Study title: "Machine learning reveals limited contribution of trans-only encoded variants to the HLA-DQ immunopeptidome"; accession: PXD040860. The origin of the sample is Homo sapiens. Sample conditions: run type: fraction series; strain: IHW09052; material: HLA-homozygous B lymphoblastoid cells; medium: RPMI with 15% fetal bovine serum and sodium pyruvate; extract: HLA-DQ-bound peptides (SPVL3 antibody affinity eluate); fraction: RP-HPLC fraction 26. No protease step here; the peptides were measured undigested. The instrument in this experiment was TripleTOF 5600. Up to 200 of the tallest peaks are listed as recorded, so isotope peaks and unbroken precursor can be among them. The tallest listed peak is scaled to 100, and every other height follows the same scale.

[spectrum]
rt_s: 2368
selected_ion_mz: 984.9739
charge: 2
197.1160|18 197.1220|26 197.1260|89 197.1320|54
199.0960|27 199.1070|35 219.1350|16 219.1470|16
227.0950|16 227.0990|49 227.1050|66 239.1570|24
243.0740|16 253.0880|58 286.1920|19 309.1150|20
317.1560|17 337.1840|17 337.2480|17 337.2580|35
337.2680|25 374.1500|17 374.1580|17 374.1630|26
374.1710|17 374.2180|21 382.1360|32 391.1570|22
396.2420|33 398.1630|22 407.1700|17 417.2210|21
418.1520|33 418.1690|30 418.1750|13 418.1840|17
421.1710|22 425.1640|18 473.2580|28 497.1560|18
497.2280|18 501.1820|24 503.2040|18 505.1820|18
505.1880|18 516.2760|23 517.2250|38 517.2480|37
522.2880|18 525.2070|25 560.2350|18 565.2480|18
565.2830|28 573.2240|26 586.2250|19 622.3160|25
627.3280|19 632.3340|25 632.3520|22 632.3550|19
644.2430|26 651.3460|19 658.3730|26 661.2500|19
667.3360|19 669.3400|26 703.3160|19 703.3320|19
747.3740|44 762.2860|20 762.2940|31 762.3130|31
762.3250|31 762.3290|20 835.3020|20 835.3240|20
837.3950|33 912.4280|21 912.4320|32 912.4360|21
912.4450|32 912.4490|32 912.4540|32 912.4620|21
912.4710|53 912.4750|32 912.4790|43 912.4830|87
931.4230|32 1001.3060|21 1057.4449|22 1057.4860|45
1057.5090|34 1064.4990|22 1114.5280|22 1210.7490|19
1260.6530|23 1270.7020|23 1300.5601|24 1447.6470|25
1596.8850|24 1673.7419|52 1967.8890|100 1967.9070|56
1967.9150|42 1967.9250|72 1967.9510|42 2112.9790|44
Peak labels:
m/z 418.17: y3 +HDF
m/z 517.25: y4 +V
m/z 912.45: y8
m/z 1114.53: y10 +SD
m/z 1300.56: y12 +AD
m/z 1447.65: y13 +F
m/z 1673.74: y15 +PE
m/z 837.40: y15++
m/z 197.13: b2 +VP
m/z 522.29: b5 +VPE
m/z 669.34: b6 +F
m/z 1057.49: b10
m/z 651.35: b6-H2O
Candidate: VPVPEFADSDPANIVHDF, probability 0.90
PTMs: none
Molecular formula: C90H129N21O29
Calculated monoisotopic mass: 1967.9265 Da
Error: +3.4 ppm
Explained intensity: 15%
Bonds covered: 8 of 17
Organism: Homo sapiens
Order not fixed by the main ion series: V1-P2, P4-E5, A7-D8, S9-D10, P11-I14, H16-F18